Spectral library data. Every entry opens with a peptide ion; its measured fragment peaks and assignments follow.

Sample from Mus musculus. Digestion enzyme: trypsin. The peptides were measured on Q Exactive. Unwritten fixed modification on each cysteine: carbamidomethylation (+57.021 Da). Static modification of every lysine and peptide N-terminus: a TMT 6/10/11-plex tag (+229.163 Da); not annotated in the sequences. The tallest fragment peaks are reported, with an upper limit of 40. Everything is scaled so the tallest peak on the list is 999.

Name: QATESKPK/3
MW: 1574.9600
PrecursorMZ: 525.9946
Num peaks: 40
110.072 51
173.150 54
175.119 64
175.157 47
230.170 500 whole tag
248.181 69
251.150 71
330.234 64 a1
336.801 67
358.228 127 b1
376.275 153 y1
380.193 63
381.801 73
452.725 113
454.754 56
459.312 175 y4++
469.725 55
473.330 277 y2
494.807 77
495.306 863
504.296 59
511.318 51
519.992 88 prec-H2O+++
520.325 108 prec-H2O+++ 13C
545.275 51
546.279 61
552.326 164 b6++
574.357 97 y6++
609.875 213 y7++
631.360 51 a4
659.357 91 b4
673.908 164
700.913 49
701.414 113
709.426 282
709.925 864
710.929 999
895.480 51
1261.700 58
1265.724 49
Probability correct: 0.99

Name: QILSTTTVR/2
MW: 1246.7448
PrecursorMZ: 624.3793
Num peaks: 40
133.086 228
136.076 380
149.046 110
157.134 542
158.093 122 y1-NH3
167.055 178
175.119 674 y1
185.129 373
221.084 247
225.044 490
230.171 904 whole tag
239.096 728
245.077 549
295.104 254
299.063 258
300.156 348
321.158 105
330.235 158 a1
358.231 446 b1
376.277 999
408.141 129
419.258 121
471.313 241 b2
491.304 706
491.778 119
584.400 172 b3
602.372 278
615.377 215 prec-H2O++
615.871 285 prec-NH3++
654.367 957
659.394 129
664.363 146 y6
777.451 220 y7
817.430 433
890.534 283 y8
956.550 127 b7-H2O
1018.585 133
1061.503 153
1089.625 204
1090.627 502
Probability correct: 0.99

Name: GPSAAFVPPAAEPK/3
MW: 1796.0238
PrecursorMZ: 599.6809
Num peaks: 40
120.081 261 imm. F
141.102 35 int PA-CO
169.097 70 int PA
175.119 140
195.113 42 int PP
227.139 36
230.170 184 whole tag
237.168 34 y2++
240.135 60 int PAA
255.134 64
266.150 76 int PPA
337.187 89 int PPAA
369.177 79 int PAAE
376.276 100 y1
421.253 168 y6++
466.231 127 int PPAAE
469.780 999 y7++
473.329 647 y2
490.281 141
542.315 125 b4
556.346 52
568.802 188
584.360 35 y3-H2O
585.360 50 a5
602.372 62 y3
613.351 442 b5
673.409 120 y4
710.339 170
732.425 136 a6
744.445 87 y5
760.420 673 b6
831.493 97 a7
841.371 61
841.499 154 y6
859.488 396 b7
938.552 156 y7
954.462 39
1025.501 35
1042.485 77
1044.496 63
Probability correct: 0.99

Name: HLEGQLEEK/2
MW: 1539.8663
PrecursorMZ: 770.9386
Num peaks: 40
103.534 25
139.373 29
173.149 43
175.158 28
222.689 29
230.171 301 whole tag
248.182 77
358.232 31
359.019 37
367.229 141 b1
376.276 147 y1
388.656 30
399.886 33
452.321 44 a2
480.315 91 b2
505.316 60 y2
529.314 88
581.354 34 a3
609.362 100 b3
622.383 33
651.870 53
691.437 999
692.453 38
693.873 38
706.369 38
747.459 74
762.429 68 prec-NH3++
762.921 57
794.443 38 b5
796.380 39
922.877 34
932.525 129 y6
933.516 38
1037.545 44
1061.568 78 y7
1078.750 46
1174.654 118 y8
1383.742 98
1384.744 117
1579.907 44
Probability correct: 0.99

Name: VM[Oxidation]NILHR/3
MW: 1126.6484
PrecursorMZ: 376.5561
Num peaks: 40
110.072 252 imm. H
120.081 137
156.593 97 y2++
175.119 588 y1
183.113 100
230.170 696 whole tag
238.641 190
245.982 103
248.034 189
248.181 351
251.151 110 int LH
263.664 110
266.178 95
277.022 122
280.813 144
293.168 277
297.694 405
301.244 163 a1
308.809 152
312.178 566 y2
324.803 556
329.238 560 b1
329.695 181
335.797 104
347.820 104
352.801 229
353.215 173
353.807 291
359.027 99
412.276 110 b2-CH4SO
425.262 999 y3
433.300 130
435.244 122
476.274 351 b2
526.320 285 b3-CH4SO
527.313 128
542.231 111
562.323 115 a3
580.369 102
590.318 598 b3
Probability correct: 0.99